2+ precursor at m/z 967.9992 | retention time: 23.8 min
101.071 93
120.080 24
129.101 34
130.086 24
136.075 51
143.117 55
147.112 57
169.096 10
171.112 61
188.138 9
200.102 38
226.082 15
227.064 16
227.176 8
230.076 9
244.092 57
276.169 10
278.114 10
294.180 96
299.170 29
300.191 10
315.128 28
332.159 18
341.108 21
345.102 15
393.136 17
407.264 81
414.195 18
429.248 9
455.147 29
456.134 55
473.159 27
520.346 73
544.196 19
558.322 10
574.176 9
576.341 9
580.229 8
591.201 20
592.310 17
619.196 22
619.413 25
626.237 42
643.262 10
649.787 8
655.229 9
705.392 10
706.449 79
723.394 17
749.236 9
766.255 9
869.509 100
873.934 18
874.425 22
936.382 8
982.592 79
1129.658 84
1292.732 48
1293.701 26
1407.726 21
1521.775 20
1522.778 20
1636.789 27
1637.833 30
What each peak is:
mz,ion
101.071,immonium Q
120.080,immonium F
129.101,y1-18
130.086,y1-17
136.075,immonium Y
143.117,a2
147.112,y1
171.112,b2
200.102,internal-AQ
227.176,internal-IL
230.076,internal-DN
244.092,internal-QD
276.169,y2-18
294.180,y2
299.170,b3
300.191,internal-SVI
315.128,internal-AQD
345.102,internal-DND
393.136,internal-NDY
407.264,y3
414.195,b4
473.159,internal-QDND
520.346,y4
619.413,y5
626.237,b6-17
643.262,b6
706.449,y6
869.509,y7
873.934,y14-18^2+
874.425,y14-17^2+
982.592,y8
1129.658,y9
1292.732,y10
Call: VAQDNDYFLYSVILFK - 99%
Molecular formula: C93H135N19O26
Intensity explained: 73%
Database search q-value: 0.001
Neutral mass: 1933.984 Da

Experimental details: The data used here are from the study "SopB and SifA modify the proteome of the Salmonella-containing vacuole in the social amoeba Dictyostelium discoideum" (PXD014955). Species in the dataset: Dictyostelium discoideum and Salmonella enterica subsp. enterica serovar Typhimurium str. 14028S. The study asks how the Salmonella Typhimurium effectors SopB and SifA remodel the Salmonella-containing vacuole in the amoeba Dictyostelium discoideum. Fractions enriched in the vacuoles were isolated from amoebae infected with wild-type, sopB or sifA bacteria and analysed by gel-fractionated shotgun proteomics. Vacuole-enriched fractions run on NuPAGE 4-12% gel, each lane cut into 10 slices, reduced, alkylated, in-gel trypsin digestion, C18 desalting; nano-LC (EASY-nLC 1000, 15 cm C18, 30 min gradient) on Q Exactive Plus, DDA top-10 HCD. Experimental condition: fraction: gel slice 6. The protein sample was treated with trypsin for digestion. Fragmentation mode: HCD.